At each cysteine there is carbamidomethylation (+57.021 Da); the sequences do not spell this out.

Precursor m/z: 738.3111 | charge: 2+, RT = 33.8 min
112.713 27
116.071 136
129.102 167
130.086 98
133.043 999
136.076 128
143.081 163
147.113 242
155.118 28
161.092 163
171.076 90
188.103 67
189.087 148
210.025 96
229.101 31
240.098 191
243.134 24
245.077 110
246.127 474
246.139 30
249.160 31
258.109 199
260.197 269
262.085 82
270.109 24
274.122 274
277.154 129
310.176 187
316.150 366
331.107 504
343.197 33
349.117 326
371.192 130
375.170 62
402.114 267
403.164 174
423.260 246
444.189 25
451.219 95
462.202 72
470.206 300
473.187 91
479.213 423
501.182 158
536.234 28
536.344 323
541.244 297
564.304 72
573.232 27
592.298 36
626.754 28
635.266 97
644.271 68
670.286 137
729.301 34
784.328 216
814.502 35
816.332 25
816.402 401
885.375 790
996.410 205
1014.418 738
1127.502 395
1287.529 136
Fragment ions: 147.113: y1 | 310.176: y2 | 470.206: y3 | 541.244: y4 | 670.286: y5 | 784.328: y6 | 885.375: y7 | 1014.418: y8 | 1127.502: y9 | 1287.529: y10 | 644.271: y10++ | 189.087: b2 | 349.117: b3 | 462.202: b4 | 129.102: y1-H2O | 130.086: y1-NH3 | 996.410: y8-H2O | 635.266: y10-H2O++ | 171.076: b2-H2O | 331.107: b3-H2O | 444.189: b4-H2O | 573.232: b5-H2O | 161.092: a2 | 729.301: prec-H2O++ | 243.134: int LE | 246.127: int CL-CO | 262.085: int TC | 274.122: int CL | 375.170: int TCL | 403.164: int CLE | 133.043: imm. C(cam) | 136.076: imm. Y
Proposed peptide: STCLETNEACYK
Conf.: very strong
Not ruled out: n/a
Elemental formula: C59H94N16O24S2; Precursor mass error: +0.6 ppm; Matched intensity: 64%; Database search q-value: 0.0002; Protein match: PLAT domain-containing protein (PLOB_00020256, A0ABN8RJT7); Observed mass: 1474.608 Da; Order not shown by the fragments: S1-T2

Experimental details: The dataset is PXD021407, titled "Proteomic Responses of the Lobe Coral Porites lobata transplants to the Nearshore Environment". Organism: Porites lobata. Sample details: material: coral fragment; extract: host S9 post-mitochondrial protein fraction, tryptic digest. Enzyme used for proteolysis: trypsin. Fragmentation was carried out by HCD, with Q Exactive as the instrument.